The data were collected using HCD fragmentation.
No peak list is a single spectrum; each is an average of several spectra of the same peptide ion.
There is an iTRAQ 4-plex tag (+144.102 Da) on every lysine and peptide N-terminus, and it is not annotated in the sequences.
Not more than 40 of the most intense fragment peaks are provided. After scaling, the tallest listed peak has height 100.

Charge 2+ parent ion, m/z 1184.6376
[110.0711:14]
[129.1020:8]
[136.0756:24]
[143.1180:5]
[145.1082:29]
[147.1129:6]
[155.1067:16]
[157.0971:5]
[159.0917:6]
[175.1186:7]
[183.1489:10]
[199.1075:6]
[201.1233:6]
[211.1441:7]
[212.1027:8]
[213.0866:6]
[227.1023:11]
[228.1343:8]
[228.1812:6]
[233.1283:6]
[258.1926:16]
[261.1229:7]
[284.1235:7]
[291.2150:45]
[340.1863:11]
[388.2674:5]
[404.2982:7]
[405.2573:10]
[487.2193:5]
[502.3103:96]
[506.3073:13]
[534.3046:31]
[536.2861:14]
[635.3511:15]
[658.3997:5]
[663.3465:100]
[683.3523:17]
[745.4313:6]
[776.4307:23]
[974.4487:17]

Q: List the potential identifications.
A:
#1 IEFEIPYPELTFSGVPNK - confident, 99%

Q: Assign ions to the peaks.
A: internal GV-CO at 129.1020, imm(Y) at 136.0756, cleaved tag at 145.1082, internal GV at 157.0971, internal IP-CO at 183.1489, internal PE-CO at 199.1075, internal IP at 211.1441, internal PN at 212.1027, internal PE at 227.1023, internal PY-CO at 233.1283, b1 at 258.1926, internal PY at 261.1229, y1 at 291.2150, internal EIP at 340.1863, y2 at 405.2573, internal PYPE at 487.2193, y3 at 502.3103, a3 at 506.3073, b3 at 534.3046, a4 at 635.3511, y5 at 658.3997, b4 at 663.3465, y6 at 745.4313, b5 at 776.4307

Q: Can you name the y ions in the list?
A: y1, y2, y3, y5 and y6.

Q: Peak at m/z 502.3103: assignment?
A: mz=502.3103; ion=y3; description=the last 3 residues (PNK), charge 1+

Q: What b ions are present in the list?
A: b1, b3, b4 and b5.